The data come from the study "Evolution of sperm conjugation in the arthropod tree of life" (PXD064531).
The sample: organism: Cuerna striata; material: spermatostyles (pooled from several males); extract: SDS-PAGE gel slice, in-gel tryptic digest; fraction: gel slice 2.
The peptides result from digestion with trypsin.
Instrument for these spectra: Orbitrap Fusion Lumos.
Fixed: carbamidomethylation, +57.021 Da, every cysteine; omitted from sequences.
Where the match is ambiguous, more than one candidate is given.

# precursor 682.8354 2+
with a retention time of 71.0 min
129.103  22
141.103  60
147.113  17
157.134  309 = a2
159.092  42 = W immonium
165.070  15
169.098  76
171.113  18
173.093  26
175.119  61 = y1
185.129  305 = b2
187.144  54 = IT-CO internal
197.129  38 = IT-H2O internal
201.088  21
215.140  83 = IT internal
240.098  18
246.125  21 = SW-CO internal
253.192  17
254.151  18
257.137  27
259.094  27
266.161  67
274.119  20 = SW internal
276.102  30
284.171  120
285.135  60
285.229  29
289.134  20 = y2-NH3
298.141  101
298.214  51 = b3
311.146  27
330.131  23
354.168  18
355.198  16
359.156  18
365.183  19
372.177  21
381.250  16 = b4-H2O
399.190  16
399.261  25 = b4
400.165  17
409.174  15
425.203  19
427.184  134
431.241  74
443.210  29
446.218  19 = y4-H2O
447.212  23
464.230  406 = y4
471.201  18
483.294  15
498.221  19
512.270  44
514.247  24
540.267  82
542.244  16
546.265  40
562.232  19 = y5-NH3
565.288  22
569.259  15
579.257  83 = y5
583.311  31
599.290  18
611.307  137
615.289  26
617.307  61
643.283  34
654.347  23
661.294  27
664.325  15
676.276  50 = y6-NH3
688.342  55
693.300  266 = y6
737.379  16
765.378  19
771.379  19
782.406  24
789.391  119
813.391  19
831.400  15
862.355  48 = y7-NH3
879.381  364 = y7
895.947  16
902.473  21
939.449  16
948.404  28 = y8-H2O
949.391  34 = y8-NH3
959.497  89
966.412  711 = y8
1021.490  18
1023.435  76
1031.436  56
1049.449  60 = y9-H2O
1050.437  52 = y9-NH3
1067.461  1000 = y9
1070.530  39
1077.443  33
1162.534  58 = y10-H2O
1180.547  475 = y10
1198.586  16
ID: AIITSWNDGTMR - almost certain
Formula: C58H93N17O19S
Calculated monoisotopic mass: 1363.6554 Da
Mass error: +0.6 ppm
Matched intensity: 65%
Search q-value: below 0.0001
Neutral mass: 1363.656 Da
Order taken from the database: A1-I2, G9-M11